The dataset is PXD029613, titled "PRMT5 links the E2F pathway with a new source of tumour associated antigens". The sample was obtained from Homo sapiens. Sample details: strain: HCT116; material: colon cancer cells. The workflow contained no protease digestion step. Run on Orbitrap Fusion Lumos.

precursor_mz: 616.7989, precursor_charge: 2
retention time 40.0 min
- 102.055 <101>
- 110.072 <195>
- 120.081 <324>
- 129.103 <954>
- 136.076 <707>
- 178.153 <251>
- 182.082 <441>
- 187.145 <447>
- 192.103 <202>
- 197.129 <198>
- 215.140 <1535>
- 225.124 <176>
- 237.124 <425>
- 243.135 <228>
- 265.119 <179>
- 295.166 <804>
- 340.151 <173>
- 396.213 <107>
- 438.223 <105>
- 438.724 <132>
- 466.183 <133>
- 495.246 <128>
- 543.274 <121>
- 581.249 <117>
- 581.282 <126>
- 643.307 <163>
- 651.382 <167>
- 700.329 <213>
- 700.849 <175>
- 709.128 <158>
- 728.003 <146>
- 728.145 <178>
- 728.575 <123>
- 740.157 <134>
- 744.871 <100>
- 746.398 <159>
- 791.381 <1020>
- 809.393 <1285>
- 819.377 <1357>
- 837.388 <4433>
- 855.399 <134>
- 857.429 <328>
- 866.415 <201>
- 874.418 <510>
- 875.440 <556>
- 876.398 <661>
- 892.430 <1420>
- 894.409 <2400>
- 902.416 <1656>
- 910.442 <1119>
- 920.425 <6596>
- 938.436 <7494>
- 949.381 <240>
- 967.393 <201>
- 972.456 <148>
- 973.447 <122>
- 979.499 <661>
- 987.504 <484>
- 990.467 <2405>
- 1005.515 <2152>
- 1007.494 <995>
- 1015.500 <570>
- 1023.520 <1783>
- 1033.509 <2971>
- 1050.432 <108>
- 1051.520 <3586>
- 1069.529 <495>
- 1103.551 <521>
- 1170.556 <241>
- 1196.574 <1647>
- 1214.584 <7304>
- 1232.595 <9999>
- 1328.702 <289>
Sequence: ELDERGHTLY 99%
Elemental formula: C53H81N15O19
Theoretical neutral mass: 1231.5833 Da
Share of listed intensity explained: 64%
Backbone bonds with an ion: 9 of 9
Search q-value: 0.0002
Taxon: Homo sapiens
Observed mass: 1231.583 Da
Residues whose order the peaks leave open: none
Identified fragments: prec 1232.595 | b8 938.436 | b8-H2O 920.425 | b7 837.388 | b9 1051.520 | b9-H2O 1033.509 | y8 990.467 | a9 1023.520 | a2 215.140 | b7-H2O 819.377 | a7 809.393 | a8 910.442 | y2 295.166 | imm Y 136.076 | y7 875.440 | y9 1103.551 | y1 182.082 | y7-H2O 857.429 | b2 243.135 | b6 700.329 | imm H 110.072 | b2-H2O 225.124 | b3-H2O 340.151 | b5 643.307 | y6 746.398 | y8-H2O 972.456 | y8-NH3 973.447 | y9-H2O++ 543.274 | y3 396.213 | y7++ 438.223 | a1 102.055